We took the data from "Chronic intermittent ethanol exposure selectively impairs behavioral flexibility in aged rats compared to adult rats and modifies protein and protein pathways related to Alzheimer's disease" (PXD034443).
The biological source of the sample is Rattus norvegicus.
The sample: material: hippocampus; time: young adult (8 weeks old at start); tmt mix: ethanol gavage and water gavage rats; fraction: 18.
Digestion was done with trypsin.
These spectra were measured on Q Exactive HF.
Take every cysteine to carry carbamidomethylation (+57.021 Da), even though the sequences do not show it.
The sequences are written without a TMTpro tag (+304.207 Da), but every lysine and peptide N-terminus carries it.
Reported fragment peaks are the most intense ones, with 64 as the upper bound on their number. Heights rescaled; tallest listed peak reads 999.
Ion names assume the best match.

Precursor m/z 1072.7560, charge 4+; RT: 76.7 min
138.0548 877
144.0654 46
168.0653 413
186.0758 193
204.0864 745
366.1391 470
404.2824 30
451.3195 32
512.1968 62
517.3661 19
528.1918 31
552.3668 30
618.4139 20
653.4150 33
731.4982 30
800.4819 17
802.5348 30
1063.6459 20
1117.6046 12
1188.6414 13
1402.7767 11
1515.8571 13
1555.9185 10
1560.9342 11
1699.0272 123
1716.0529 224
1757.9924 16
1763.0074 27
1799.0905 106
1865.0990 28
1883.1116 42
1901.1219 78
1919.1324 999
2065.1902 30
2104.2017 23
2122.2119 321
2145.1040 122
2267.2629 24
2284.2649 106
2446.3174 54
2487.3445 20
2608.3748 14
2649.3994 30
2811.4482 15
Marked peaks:
m/z 138.0548: oxonium HexNAc fragment
m/z 144.0654: oxonium HexNAc fragment
m/z 168.0653: oxonium HexNAc-2H2O
m/z 186.0758: oxonium HexNAc-H2O
m/z 204.0864: oxonium HexNAc
m/z 366.1391: oxonium HexHexNAc
m/z 404.2824: b1
m/z 451.3195: y1
m/z 512.1968: oxonium HexHexNAcFuc
m/z 517.3661: b2
m/z 528.1918: oxonium Hex2HexNAc
m/z 552.3668: y2
m/z 618.4139: b3
m/z 653.4150: y3
m/z 731.4982: b4
m/z 800.4819: y4
m/z 802.5348: b5
m/z 1063.6459: b7
m/z 1716.0529: Y0
m/z 1919.1324: Y1
m/z 2065.1902: Y1+Fuc
m/z 2122.2119: Y2
m/z 2284.2649: Y3
m/z 2446.3174: Y4
m/z 2608.3748: Y5
ID: VLTLANFTTK with an N-glycan of about 2571 Da, composition not settled, taking the precursor as the M+1 isotope peak
Chance of being right: 90%
Also possible: none
Precursor neutral mass: 4286.995 Da